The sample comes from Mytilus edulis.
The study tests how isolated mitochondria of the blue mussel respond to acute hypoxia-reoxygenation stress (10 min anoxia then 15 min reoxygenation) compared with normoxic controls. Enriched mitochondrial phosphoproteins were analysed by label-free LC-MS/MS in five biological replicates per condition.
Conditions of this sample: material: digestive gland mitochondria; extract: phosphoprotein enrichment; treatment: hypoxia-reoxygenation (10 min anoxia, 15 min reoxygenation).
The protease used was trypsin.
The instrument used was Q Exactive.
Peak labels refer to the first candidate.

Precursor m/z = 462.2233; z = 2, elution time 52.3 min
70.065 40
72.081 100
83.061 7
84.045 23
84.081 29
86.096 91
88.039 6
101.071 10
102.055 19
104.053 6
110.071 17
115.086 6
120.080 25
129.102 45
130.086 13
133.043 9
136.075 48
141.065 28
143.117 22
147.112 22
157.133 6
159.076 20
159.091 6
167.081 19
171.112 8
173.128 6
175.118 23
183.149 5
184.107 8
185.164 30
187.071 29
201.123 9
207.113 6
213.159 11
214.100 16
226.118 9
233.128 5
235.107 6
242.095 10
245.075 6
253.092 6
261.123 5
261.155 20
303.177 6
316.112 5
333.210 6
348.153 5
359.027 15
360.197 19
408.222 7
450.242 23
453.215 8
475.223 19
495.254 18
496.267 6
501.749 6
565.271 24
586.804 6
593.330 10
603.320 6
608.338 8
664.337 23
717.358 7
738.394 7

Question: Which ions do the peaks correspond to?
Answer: 84.045 imm. E-H2O; 84.081 imm. K-NH3; 86.096 imm. L/I; 88.039 imm. D; 102.055 imm. E; 120.080 imm. F; 129.102 y1-H2O; 130.086 y1-NH3; 147.112 y1; 159.076 a2; 187.071 b2; 261.155 y2; 316.112 b3; 408.222 y3; 453.215 prec-H2O^2; 495.254 y4; 608.338 y5

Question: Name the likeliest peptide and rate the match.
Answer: ADELSFNK
Chance of being right: 0.90

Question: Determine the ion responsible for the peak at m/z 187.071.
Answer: mz=187.071; ion=b2; description=the first 2 residues (AD), charge 1+

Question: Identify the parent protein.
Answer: Phosphoinositide phospholipase C (MEDL_50967, A0A8S3U4V6), residues 793 to 800.